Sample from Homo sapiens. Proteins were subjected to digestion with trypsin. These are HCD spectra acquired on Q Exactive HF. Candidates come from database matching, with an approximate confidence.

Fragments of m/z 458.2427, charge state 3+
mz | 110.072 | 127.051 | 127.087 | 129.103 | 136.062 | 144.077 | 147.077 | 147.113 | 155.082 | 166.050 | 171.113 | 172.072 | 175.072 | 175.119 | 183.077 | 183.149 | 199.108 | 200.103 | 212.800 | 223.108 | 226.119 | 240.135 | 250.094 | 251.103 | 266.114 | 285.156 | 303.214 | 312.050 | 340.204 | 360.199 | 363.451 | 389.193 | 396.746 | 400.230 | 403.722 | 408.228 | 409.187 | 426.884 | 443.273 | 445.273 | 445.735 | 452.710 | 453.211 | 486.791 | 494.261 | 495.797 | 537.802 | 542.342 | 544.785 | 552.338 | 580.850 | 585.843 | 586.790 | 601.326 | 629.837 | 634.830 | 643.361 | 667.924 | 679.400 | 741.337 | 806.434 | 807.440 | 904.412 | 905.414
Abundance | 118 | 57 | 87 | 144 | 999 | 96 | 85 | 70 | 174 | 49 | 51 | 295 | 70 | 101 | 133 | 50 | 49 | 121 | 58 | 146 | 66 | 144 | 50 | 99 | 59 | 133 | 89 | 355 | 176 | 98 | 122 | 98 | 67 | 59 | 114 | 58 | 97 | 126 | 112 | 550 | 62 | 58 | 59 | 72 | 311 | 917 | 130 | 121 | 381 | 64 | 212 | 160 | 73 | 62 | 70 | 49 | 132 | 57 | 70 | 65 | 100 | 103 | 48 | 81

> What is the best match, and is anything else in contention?
NGITPLHVAS(ph)KR, 99%

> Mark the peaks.
110.072 Imm-H | 144.077 a2 | 171.113 GI internal | 172.072 b2 | 175.119 y1 | 199.108 TP internal | 285.156 b3 | 303.214 y2 | 340.204 y6-H3PO4^2 | 389.193 y6^2 | 396.746 y7-H3PO4^2 | 408.228 b8-NH3^2 | 443.273 y4-H3PO4 | 445.273 y8-H3PO4^2 | 445.735 y7^2 | 494.261 y8^2 | 495.797 y9-H3PO4^2 | 542.342 y5-H3PO4 | 544.785 y9^2 | 552.338 y10-H3PO4^2 | 580.850 y11-H3PO4^2 | 601.326 y10^2 | 629.837 y11^2 | 679.400 y6-H3PO4

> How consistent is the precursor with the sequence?
The m/z should be 458.2414 in theory, so the error is +2.8 ppm.

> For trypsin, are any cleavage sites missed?
Yes, 1; the enzyme did not cut after K11.

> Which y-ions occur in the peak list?
y1, y2, y6, y7, y8, y9, y10 and y11.